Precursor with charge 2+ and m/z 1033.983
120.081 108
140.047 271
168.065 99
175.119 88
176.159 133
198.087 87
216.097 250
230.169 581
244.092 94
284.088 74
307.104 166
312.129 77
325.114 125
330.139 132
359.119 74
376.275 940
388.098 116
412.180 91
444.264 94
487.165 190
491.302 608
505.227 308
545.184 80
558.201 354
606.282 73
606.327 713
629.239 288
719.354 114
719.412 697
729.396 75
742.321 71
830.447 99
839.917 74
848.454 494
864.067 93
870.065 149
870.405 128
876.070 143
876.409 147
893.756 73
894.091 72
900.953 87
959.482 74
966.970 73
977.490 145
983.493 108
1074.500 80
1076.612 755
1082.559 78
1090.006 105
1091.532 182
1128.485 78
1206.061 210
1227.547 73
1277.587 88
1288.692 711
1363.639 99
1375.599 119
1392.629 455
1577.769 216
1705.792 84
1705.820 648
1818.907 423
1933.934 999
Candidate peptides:
#1 [+42.0106]-DDDVAALVIDNGSGM[+15.9949]C[+57.0215]K[+229.1629] [90%]
Monoisotopic mass: 2065.9499 Da; Intensity explained: 17%; Cleavages seen: 6 of 16; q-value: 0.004; Source protein: Uncharacterized protein (NEMVEDRAFT_v1g242065, A7S0V7); Residues: 2-18; Organism: Nematostella vectensis; Observed mass: 2065.951 Da
Explained peaks: [(230.169, "whole tag"), (376.275, "y1+"), (388.098, "b3+"), (487.165, "b4+"), (558.201, "b5+"), (629.239, "b6+"), (742.321, "b7+")]

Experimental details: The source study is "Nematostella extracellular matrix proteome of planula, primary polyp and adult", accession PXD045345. The sample is from Nematostella vectensis. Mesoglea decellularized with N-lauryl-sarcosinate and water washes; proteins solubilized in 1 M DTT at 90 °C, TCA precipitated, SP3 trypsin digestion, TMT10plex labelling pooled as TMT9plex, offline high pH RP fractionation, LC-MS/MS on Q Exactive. Sample details: material: decellularized mesoglea (extracellular matrix). Digested with trypsin. The mass spectrometer was Q Exactive.